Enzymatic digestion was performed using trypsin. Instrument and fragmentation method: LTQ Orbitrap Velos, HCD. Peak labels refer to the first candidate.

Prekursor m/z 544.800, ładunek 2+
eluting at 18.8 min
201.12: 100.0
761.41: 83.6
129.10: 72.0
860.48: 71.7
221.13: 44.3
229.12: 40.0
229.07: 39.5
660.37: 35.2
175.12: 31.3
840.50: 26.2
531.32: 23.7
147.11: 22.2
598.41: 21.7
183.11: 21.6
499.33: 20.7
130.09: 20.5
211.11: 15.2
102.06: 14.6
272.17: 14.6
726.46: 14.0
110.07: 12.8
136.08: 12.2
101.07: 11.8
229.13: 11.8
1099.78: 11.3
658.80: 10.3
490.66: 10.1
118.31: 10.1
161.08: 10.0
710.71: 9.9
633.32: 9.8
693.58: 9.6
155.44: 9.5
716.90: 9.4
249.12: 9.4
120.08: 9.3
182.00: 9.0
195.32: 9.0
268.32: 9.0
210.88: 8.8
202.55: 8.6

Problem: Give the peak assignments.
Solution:
| m/z | ion |
|---|---|
| 102.06 | a1+ |
| 129.10 | y1-H2O+ |
| 130.09 | y1-NH3+ |
| 147.11 | y1+ |
| 201.12 | a2+ |
| 211.11 | b2-H2O+ |
| 229.12 | b2+ |
| 531.32 | y4+ |
| 660.37 | y5+ |
| 761.41 | y6+ |
| 860.48 | y7+ |

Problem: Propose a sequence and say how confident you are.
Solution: EVVTEIRDK
How sure: almost certain, 99%

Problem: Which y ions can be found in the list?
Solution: y1, y4, y5, y6 and y7.

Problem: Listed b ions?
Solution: b2.

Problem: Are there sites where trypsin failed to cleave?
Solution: The number of missed sites is 1: after R7.